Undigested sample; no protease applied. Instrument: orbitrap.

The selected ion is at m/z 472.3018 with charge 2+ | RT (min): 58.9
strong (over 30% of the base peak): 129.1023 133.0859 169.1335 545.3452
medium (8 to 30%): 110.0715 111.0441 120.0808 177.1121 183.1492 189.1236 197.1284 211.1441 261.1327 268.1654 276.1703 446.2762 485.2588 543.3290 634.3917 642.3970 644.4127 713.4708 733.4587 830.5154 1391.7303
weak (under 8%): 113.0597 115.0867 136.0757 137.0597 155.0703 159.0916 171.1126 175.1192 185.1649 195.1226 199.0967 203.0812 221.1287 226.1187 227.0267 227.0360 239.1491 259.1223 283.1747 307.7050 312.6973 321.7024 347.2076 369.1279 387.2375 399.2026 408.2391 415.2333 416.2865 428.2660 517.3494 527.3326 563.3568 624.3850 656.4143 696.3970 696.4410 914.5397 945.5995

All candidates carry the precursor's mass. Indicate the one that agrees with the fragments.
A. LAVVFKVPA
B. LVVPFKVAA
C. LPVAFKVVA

Choice C, LPVAFKVVA. b and y ions matched in the spectrum: 1 for A, 2 for B and 8 for C.

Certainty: confident
Ions assigned: 120.08 (imm(F)); 171.11 (y2-18); 183.15 (a2); 189.12 (y2); 211.14 (b2); 416.29 (y4); 563.36 (y5); 634.39 (y6); 656.41 (b6); 733.46 (y7); 830.52 (y8)